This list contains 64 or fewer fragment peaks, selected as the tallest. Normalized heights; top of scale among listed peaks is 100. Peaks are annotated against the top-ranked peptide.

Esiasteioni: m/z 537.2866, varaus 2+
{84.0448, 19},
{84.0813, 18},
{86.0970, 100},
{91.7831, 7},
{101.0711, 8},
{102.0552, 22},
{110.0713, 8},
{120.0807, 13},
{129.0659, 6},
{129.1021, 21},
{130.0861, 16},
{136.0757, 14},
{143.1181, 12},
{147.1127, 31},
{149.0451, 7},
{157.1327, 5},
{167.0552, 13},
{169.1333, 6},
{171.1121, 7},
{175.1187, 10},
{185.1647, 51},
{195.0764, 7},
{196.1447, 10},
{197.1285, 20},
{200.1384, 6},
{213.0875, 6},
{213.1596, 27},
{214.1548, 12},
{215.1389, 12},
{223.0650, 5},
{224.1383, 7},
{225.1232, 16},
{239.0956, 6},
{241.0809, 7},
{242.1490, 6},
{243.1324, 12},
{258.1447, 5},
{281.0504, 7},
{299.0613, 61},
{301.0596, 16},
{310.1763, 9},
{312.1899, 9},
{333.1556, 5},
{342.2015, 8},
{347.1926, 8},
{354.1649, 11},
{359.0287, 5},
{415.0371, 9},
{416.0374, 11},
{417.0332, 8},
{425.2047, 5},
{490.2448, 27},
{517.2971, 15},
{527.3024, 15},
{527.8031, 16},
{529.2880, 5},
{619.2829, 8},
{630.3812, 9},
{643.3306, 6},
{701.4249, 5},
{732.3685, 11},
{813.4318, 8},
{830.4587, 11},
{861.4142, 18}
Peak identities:
* 175.1187 = y1
* 490.2448 = y4
* 619.2829 = y5
* 732.3685 = y6
* 861.4142 = y7
* 213.1596 = b2
* 342.2015 = b3
* 185.1647 = a2
* 84.0448 = immonium E-H2O
* 86.0970 = immonium L/I
* 102.0552 = immonium E
First choice: VLELEPSMR
Probability: 0.99
Calculated monoisotopic mass: 1072.5587 Da; Precursor error: -0.0 ppm; Intensity explained: 34%; Bonds covered: 5 of 8; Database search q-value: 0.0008; Precursor neutral mass: 1072.559 Da

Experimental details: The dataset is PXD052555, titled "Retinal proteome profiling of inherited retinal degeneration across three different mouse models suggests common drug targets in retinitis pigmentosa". Material from Mus musculus was analysed. Conditions of this sample: material: retina; genotype: Pde6b rd10 homozygous; health: retinitis pigmentosa model; time: postnatal day 38; setting: dark rearing to postnatal day 28, then cyclic light rearing for 9 days; sex: female. enzyme=trypsin. Acquisition details: instrument Q Exactive, fragmentation HCD.